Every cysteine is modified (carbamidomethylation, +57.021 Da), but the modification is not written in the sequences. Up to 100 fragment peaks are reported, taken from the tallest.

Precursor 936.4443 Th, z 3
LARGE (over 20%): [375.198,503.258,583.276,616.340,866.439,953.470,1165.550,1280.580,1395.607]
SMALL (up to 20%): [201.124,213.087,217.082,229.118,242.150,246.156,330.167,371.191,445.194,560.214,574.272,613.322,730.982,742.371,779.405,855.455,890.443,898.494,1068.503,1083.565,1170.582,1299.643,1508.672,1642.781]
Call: LQEK(gg)ELDLSELDDPDSSYLQEAR 99%
Elemental formula: C118H187N31O48; Calculated mass: 2806.3145 Da; Intensity explained: 95%; Source protein: Death domain-associated protein 6 (Daxx, O35613); Position in protein: 211-233; Observed mass: 2806.311 Da; Stretches of unproven order: L1-Q2, D7-L8, S9-E10, A22-R23
Fragment ions: 201.12: internal-LS | 213.09: internal-DP | 217.08: internal-SE | 229.12: internal-LD | 242.15: b2+ | 246.16: y2+ | 330.17: internal-LSE | 371.19: b3+ | 375.20: y3+ | 445.19: internal-DLSE | 503.26: y4+ | 574.27: y10-H2O++ | 583.28: y10++ | 613.32: b4+ | 616.34: y5+ | 742.37: b5+ | 779.41: y6+ | 855.46: b6+ | 866.44: y7+ | 953.47: y8+ | 1068.50: y9+ | 1083.57: b8+ | 1165.55: y10+ | 1280.58: y11+ | 1299.64: b10+ | 1395.61: y12+ | 1508.67: y13+ | 1642.78: b13+

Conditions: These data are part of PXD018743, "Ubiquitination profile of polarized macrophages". Biological source: Mus musculus. Sample details: material: macrophages; treatment: lipopolysaccharide; extract: K-ε-GG ubiquitin remnant peptide enrichment. The proteins underwent trypsin digestion. Precursors were fragmented using HCD; instrument: Q Exactive.